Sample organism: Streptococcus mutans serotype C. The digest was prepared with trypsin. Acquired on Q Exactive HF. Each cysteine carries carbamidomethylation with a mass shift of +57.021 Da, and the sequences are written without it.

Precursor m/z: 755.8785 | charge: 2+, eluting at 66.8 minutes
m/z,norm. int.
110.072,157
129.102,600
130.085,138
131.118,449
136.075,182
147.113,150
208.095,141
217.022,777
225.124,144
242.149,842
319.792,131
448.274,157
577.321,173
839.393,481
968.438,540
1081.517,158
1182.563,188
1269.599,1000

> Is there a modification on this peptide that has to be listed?
No reportable modification.

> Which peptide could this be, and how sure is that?
* IQSTIEMMETTVK, 0.99

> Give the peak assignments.
y1: 147.113
y4: 448.274
y5: 577.321
y7: 839.393
y8: 968.438
y9: 1081.517
y10: 1182.563
y11: 1269.599
b2: 242.149
y1-H2O: 129.102
y1-NH3: 130.085
b2-NH3: 225.124

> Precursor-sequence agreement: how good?
The m/z calculates to 755.8782, so the error is +0.4 ppm.

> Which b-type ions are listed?
b2.

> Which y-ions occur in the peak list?
y1, y4, y5, y7, y8, y9, y10 and y11.